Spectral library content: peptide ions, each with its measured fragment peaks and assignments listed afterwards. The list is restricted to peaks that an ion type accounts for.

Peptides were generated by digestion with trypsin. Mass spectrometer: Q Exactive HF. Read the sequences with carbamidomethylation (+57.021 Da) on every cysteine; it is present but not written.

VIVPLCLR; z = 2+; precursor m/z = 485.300
70.066;25 imm P
72.081;44 imm V
86.097;100 imm L/I
112.087;2 imm R-NH3
133.043;2 imm C(cam)
158.093;2 y1-NH3
169.134;2 internal VP-CO
175.119;12 y1
183.149;7 internal PL-CO
185.165;70 a2
197.127;3 internal VP
211.144;5 internal PL
213.160;58 b2
246.128;3 internal LC-CO
274.121;3 internal LC
288.203;2 y2
329.688;22 y5^2
371.174;6 internal PLC
431.205;3 y3-NH3
448.233;9 y3
561.317;8 y4
641.344;5 y5-NH3
658.370;51 y5
757.438;17 y6
ID confidence: high, 99%

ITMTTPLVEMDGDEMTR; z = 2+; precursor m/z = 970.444
175.119;15 y1
183.149;17 internal PL-CO
187.144;14 a2
197.128;23 b2-H2O
199.106;4 internal TP
201.123;10 internal VE-CO
205.100;11 internal TM-CO
211.144;19 internal PL
215.085;9 internal TM-H2O
215.139;29 b2
229.117;7 internal VE
233.095;19 internal TM
276.163;4 y2
300.154;6 internal TTP
310.212;8 internal PLV
316.132;29 internal TMT-H2O
328.169;15 b3-H2O
334.141;5 internal TMT
407.207;7 y3
429.215;10 b4-H2O
439.256;7 internal PLVE
530.264;9 b5-H2O
536.249;32 y4
696.810;6 y12^2
708.296;56 y6
823.323;12 y7
954.364;25 y8
1065.396;5 y9-H2O
1083.404;34 y9
1182.475;24 y10
1295.566;9 y11
1374.591;4 y12-H2O
1375.589;4 y12-NH3
1392.611;100 y12
1493.661;12 y13
1594.710;8 y14
ID confidence: high, 99%

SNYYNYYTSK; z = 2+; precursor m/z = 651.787
129.102;40 y1-H2O
130.086;11 y1-NH3
136.076;100 imm Y
147.113;30 y1
174.088;6 a2
185.055;15 b2-NH3
202.082;59 b2
234.146;14 y2
335.192;23 y3
365.146;6 b3
441.176;19 internal NYY
498.254;15 y4
661.316;8 y5
775.363;15 y6
938.425;14 y7
ID confidence: high, 99%

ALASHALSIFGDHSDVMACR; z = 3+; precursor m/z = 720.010
157.133;77 a2
173.128;14 internal LS-CO
175.119;43 y1
185.128;78 b2
201.123;12 internal LS
209.104;26 internal HA
225.098;40 internal SH
254.148;13 internal LAS-H2O
256.165;15 b3
272.160;18 internal LAS
278.123;15 internal ASH-H2O
296.134;40 internal ASH
318.123;13 y2-NH3
367.172;21 internal ASHA
406.183;21 y3
409.218;15 internal LASH
452.260;21 a5
479.198;17 y8-H2O^2
480.258;27 b5
488.208;21 y8^2
537.225;31 y4
551.296;26 b6
636.293;56 y5
647.768;40 y11^2
664.375;12 b7
704.307;14 y12^2
733.397;12 b8-H2O
747.829;27 y13^2
804.368;26 y14^2
838.352;100 y7
839.884;32 y15^2
846.486;14 b9-H2O
975.411;52 y8
1090.432;13 y9
1147.463;42 y10
1183.606;16 b12
1294.537;45 y11
1494.647;16 y13
ID confidence: high, 99%

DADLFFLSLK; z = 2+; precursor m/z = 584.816
84.081;10 imm K-NH3
86.097;100 imm L/I
88.040;5 a1
120.081;21 imm F
129.102;13 y1-H2O
130.086;8 y1-NH3
147.113;17 y1
159.077;35 a2
173.128;4 internal LS-CO
183.112;4 internal LS-H2O
187.071;27 b2
201.123;13 internal LS
229.118;12 internal DL
233.165;2 internal LF-CO
260.197;5 y2
261.159;4 internal LF
267.149;2 internal FF-CO
284.089;2 b3-H2O
295.143;5 internal FF
300.155;9 internal ADL
302.098;21 b3
347.229;13 y3
376.187;4 internal DLF
408.228;2 internal LFF
415.184;2 b4
460.311;5 y4
607.377;6 y5
754.451;7 y6
867.531;2 y7
ID confidence: high, 99%

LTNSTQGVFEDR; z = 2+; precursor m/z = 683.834
175.119;84 y1
187.143;55 a2
197.127;11 b2-H2O
215.139;16 b2
290.142;16 y2
566.255;44 y4
665.328;13 y5
722.346;100 y6
850.402;66 y7
951.451;61 y8
1038.475;24 y9
1152.525;38 y10
ID confidence: high, 99%